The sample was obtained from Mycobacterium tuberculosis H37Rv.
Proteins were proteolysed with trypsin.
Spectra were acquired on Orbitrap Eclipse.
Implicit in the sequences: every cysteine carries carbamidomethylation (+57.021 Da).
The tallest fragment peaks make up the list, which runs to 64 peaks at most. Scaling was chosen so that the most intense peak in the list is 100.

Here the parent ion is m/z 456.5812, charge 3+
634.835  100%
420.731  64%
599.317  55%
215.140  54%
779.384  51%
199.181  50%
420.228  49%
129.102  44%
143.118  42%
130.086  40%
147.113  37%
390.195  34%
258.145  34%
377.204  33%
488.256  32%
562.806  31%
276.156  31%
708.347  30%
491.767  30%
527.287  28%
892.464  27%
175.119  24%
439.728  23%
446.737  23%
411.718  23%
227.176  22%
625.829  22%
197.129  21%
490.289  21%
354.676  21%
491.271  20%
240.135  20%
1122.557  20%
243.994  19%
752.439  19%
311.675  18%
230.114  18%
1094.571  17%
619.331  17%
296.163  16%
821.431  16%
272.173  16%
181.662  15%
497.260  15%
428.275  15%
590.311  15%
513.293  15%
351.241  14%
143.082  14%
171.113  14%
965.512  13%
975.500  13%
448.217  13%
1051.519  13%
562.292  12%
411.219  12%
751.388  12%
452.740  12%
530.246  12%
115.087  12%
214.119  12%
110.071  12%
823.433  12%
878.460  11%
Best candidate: VAGDRHLELTEK (99%)
Elemental formula: C58H98N18O20
Monoisotopic mass: 1366.7205 Da
Precursor error: +0.9 ppm
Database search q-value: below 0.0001
Protein match: Iron-dependent repressor IdeR (ideR, P9WMH1)
Residues: 56-67
Taxon: Mycobacterium tuberculosis
Order taken from the database: G3-D4, R5-L7
Identified fragments:
| m/z | ion |
|---|---|
| 147.113 | y1 |
| 276.156 | y2 |
| 377.204 | y3 |
| 490.289 | y4 |
| 619.331 | y5 |
| 513.293 | y8^2+ |
| 599.317 | y10^2+ |
| 634.835 | y11^2+ |
| 171.113 | b2 |
| 439.728 | b8^2+ |
| 129.102 | y1-18 |
| 130.086 | y1-17 |
| 258.145 | y2-18 |
| 562.292 | y9-17^2+ |
| 590.311 | y10-18^2+ |
| 625.829 | y11-18^2+ |
| 143.118 | a2 |
| 110.071 | H immonium |